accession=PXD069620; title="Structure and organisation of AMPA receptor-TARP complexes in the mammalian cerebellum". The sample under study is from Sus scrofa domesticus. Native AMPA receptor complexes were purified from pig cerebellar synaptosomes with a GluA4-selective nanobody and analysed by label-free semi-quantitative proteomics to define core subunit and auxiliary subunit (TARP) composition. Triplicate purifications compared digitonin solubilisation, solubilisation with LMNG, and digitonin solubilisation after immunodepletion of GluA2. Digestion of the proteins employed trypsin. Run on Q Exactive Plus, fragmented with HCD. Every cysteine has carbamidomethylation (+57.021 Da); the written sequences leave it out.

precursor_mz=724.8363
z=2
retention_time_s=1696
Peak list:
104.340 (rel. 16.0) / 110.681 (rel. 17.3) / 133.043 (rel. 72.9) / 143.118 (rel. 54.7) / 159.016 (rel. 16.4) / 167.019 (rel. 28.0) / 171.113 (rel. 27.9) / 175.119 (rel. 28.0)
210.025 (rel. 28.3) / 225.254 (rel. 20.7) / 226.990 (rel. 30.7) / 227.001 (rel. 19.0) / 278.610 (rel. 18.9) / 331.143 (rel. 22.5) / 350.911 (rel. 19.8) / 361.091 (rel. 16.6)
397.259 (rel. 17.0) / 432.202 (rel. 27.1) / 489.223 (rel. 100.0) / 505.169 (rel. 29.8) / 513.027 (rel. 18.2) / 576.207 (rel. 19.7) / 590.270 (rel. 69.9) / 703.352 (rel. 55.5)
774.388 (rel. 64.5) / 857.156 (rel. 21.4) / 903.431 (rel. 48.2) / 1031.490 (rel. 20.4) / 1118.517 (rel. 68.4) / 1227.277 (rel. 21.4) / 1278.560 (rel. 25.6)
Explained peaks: 133.043 immonium C(cam); 143.118 a2; 171.113 b2; 175.119 y1; 331.143 b3; 432.202 y3; 489.223 y4; 505.169 int. CSQE; 590.270 y5; 703.352 y6; 774.388 y7; 903.431 y8; 1031.490 y9; 1118.517 y10; 1278.560 y11
Proposed peptide: AVCSQEALTGPCR
Assignment confidence: 0.99
Calculated monoisotopic mass: 1447.6548 Da